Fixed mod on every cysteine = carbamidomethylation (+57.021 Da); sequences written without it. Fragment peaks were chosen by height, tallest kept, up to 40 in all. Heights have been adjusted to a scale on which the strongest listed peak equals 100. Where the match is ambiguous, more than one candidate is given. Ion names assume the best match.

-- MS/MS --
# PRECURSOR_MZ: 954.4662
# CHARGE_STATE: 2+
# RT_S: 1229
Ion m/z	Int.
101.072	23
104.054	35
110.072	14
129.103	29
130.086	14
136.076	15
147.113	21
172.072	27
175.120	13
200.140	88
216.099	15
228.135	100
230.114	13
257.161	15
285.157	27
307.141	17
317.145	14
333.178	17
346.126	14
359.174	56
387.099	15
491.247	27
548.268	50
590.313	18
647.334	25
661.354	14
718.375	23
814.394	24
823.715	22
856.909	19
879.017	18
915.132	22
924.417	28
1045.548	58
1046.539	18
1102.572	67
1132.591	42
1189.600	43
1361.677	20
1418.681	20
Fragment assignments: 1045.548 [y11], 359.174 [NIM internal], 1132.591 [y12], 104.054 [immonium M], 129.103 [y1-H2O], 285.157 [b3], 491.247 [y5], 172.072 [b2], 101.072 [immonium Q], 147.113 [y1], 1361.677 [y14], 590.313 [y6], 333.178 [y3], 216.099 [SAG internal], 257.161 [a3], 661.354 [y7], 317.145 [TQS internal], 130.086 [y1-NH3]
Top candidate: GNIMMTQSPSSLAVSAGEK (prob. 99%)
Formula: C78H134N22O29S2 | Precursor error: +2.6 ppm | Matched intensity: 41% | Specificity: one end was not made by the enzyme | Residues whose order the peaks leave open: G1-N2, T6-Q7, P9-L12, S15-A16, G17-E18

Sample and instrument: Proteins were digested with trypsin. Tandem mass spectra were obtained on Q Exactive HF by means of HCD fragmentation.